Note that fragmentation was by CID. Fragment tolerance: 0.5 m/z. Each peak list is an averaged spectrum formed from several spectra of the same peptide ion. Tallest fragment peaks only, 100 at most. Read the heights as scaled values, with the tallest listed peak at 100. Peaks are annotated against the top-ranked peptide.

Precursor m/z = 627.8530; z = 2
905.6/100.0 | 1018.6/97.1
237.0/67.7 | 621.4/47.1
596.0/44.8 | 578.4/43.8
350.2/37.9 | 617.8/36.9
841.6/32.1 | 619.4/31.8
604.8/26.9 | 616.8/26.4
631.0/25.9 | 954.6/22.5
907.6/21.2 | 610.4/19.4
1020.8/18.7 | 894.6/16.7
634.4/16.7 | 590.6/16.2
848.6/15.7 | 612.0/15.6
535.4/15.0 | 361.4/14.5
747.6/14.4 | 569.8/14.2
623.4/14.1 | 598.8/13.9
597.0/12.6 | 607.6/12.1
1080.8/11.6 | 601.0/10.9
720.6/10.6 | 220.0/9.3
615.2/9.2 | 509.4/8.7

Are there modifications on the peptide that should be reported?
The answer is yes: oxidation on M8.

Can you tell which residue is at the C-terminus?
Residue: arginine (R).

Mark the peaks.
237.0 [b2+], 350.2 [b3+], 361.4 [y3+], 535.4 [b5+], 578.4 [y10++], 621.4 [y5+], 634.4 [b6+], 720.6 [y6+], 747.6 [b7+], 848.6 [y7+], 894.6 [b8+], 905.6 [y8+], 1018.6 [y9+], 1080.8 [b10+]

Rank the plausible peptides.
VHIGQVIM[Oxidation]SVR
Certainty: 99%
Not ruled out: nothing close

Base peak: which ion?
It is y8+ at m/z 905.6: the last 8 residues (GQVIMSVR), charge 1+.